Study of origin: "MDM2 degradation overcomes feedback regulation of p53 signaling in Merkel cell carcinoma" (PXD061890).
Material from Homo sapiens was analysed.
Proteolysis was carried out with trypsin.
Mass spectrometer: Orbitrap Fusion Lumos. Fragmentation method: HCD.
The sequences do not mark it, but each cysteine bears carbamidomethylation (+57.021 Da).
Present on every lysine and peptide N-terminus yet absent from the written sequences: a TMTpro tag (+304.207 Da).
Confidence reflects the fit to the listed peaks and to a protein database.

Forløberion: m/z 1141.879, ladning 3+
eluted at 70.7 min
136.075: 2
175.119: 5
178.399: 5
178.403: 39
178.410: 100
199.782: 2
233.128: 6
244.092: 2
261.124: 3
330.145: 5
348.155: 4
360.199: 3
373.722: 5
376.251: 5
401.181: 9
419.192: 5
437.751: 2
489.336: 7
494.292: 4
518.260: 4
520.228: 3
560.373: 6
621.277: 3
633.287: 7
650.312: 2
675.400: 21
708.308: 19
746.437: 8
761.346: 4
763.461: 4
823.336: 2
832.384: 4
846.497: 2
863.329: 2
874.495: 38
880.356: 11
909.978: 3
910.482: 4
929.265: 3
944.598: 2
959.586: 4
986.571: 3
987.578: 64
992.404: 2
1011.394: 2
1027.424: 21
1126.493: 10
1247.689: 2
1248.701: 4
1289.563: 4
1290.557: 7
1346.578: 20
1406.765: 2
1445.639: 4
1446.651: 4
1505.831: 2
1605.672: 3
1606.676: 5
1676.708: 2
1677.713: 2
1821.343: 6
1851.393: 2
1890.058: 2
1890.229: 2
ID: ALADAQIPYSAVDQACVGYVFGDSTCGQR 99%
Formula: C141[13C]7H228N38[15N]2O49S2
Share of listed intensity explained: 59%
Precursor neutral mass: 3422.615 Da
Residues the ladder does not order: P8-Y9, S10-Q14, G27-Q28
Marked peaks:
175.119	y1
360.199	y3
520.228	y4
621.277	y5
708.308	y6
823.336	y7
880.356	y8
1027.424	y9
1126.493	y10
1289.563	y11
1346.578	y12
1445.639	y13
1605.672	y14
1676.708	y15
376.251	b1
489.336	b2
560.373	b3
675.400	b4
746.437	b5
874.495	b6
987.578	b7
1247.689	b9
863.329	y8-NH3
846.497	a6
959.586	a7
233.128	int(PY-CO)
244.092	int(DQ)
261.124	int(PY)
330.145	int(PYS-H2O)
348.155	int(PYS)
419.192	int(PYSA)
518.260	int(PYSAV)
633.287	int(PYSAVD)
136.075	immonium Y
1446.651	y13 13C
1606.676	y14 13C
1677.713	y15 13C